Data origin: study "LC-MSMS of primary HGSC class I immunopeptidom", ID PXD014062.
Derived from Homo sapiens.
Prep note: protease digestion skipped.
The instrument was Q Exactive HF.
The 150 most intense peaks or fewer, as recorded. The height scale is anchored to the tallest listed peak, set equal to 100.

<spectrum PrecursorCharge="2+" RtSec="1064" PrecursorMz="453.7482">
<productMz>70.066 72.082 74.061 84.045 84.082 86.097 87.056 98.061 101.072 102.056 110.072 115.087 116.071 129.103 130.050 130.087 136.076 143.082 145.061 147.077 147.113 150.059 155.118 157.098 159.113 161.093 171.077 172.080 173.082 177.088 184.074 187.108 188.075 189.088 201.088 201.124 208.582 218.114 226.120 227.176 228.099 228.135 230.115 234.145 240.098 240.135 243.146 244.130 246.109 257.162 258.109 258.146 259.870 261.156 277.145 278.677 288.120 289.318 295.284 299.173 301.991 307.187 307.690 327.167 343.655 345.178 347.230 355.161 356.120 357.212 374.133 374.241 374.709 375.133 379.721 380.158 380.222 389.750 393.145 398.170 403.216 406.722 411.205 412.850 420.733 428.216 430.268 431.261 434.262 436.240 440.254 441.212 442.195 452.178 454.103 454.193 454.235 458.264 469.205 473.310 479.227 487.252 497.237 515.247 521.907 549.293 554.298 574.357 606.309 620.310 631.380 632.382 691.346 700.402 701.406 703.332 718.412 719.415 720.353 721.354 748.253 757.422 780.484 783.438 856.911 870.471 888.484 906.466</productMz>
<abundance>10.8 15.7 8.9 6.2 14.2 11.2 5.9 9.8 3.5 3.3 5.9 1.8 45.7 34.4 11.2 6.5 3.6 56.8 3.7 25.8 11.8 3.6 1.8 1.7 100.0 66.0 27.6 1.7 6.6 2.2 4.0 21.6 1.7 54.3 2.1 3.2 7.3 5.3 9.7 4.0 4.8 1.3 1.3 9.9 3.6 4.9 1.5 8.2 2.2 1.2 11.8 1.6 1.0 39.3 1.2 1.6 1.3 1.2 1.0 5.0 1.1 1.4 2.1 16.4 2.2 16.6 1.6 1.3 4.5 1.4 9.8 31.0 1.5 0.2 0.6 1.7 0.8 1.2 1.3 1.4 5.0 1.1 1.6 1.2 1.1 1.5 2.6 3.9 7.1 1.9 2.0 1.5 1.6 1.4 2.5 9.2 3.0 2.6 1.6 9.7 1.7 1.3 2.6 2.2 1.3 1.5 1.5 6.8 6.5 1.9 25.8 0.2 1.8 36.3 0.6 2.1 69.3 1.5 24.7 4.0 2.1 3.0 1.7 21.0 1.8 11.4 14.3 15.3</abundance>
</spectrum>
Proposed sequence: STSGTVINK (confidence 0.99)
Modifications: none | Calculated mass: 905.4818 Da | Precursor error: +0.0 ppm | Share of listed intensity explained: 47% | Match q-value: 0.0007 | Protein: E3 ubiquitin-protein ligase CHFR (CHFR, Q96EP1) | Location: 78-86
Fragment ions:
- y1, 147.113
- y2, 261.156
- y3, 374.241
- y4, 473.310
- y5, 574.357
- y6, 631.380
- y7, 718.412
- b2, 189.088
- y1-H2O, 129.103
- y1-NH3, 130.087
- y2-H2O, 243.146
- y2-NH3, 244.130
- y3-NH3, 357.212
- y5-H2O++, 278.677
- y6-H2O++, 307.187
- y7-H2O, 700.402
- b2-H2O, 171.077
- b3-H2O, 258.109
- b6-H2O, 515.247
- a2, 161.093
- internal TSG-H2O, 228.099
- internal GTV-H2O, 240.135
- internal TSG, 246.109
- internal GTV, 258.146
- internal SGTV, 345.178
- imm V, 72.082
- imm T, 74.061
- imm K-NH3, 84.082
- imm L/I, 86.097
- imm N, 87.056
- b2-H2O 13C, 172.080
- y6 13C, 632.382
- y7-H2O 13C, 701.406
- y7 13C, 719.415